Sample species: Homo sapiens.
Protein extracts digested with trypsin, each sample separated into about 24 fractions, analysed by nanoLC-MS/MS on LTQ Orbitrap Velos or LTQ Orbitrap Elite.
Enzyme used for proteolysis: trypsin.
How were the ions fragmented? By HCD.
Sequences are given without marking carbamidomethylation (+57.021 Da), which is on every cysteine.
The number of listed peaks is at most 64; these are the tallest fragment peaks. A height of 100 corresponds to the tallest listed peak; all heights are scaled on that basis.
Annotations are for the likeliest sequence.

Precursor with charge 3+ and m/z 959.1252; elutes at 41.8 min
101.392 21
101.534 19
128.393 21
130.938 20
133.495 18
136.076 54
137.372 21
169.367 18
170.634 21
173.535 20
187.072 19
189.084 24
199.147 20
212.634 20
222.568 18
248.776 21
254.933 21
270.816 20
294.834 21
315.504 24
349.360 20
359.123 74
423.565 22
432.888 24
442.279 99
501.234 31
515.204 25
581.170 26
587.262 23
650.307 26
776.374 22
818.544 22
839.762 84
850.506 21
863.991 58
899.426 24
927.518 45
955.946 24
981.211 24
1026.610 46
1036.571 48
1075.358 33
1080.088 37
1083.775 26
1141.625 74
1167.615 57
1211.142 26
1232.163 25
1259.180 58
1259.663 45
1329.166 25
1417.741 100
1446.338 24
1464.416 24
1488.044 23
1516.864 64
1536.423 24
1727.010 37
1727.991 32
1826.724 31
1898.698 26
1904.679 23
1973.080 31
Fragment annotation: 442.28 = y4 | 927.52 = y9 | 1141.63 = y11 | 1417.74 = y13 | 863.99 = y16 2+ | 187.07 = b2 | 359.12 = b4 | 136.08 = immonium Y
Potential peptides: {"[+42.0106]-GSGDPSSSSSSGNPLVYLDVDANGKPLGR": "low, 60%"}